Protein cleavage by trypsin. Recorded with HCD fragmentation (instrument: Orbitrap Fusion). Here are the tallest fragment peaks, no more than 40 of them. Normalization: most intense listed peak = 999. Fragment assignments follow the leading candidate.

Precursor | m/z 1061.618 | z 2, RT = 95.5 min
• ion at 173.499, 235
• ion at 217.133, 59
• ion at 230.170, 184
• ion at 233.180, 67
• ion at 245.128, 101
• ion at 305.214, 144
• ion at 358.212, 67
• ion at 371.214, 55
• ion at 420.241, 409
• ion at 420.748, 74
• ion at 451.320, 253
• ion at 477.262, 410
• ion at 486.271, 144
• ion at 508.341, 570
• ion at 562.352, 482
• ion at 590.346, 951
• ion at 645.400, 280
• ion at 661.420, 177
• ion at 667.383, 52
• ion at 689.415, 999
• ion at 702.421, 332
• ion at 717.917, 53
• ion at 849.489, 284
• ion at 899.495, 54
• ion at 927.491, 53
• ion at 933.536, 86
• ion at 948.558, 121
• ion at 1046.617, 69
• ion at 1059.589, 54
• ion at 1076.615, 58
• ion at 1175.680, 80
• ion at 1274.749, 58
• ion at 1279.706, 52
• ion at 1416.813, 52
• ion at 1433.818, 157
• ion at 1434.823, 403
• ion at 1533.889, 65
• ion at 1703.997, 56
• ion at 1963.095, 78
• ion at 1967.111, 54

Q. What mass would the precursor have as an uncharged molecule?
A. 2121.221 Da, where the mass equals 2 times (m/z − 1.00728).

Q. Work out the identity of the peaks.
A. 451.32 y1+; 508.34 y2+; 645.40 y3+; 702.42 y4+; 849.49 y5+; 948.56 y6+; 1076.62 y7+; 1433.82 y10+; 420.24 b1+; 477.26 b2+; 590.35 b3+; 689.42 b4+; 933.54 b6+; 1046.62 b7+; 1059.59 y7-NH3+; 562.35 a3+; 661.42 a4+; 217.13 PF-CO internal; 245.13 PF internal; 358.21 PFL internal; 486.27 PFLQ internal; 305.21 tag ion

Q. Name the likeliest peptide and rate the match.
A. (tmtpro)-DGIVPFLQVFGHGK(tmtpro) (prob. 0.99)

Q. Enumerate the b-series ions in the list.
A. b1, b2, b3, b4, b6 and b7.

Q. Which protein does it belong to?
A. Solute carrier family 12 member 5 (Slc12a5, Q63633), residues 539 to 552.

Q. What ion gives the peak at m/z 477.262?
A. The m/z 477.262 peak is b2+, meaning the first 2 residues (DG), charge 1+.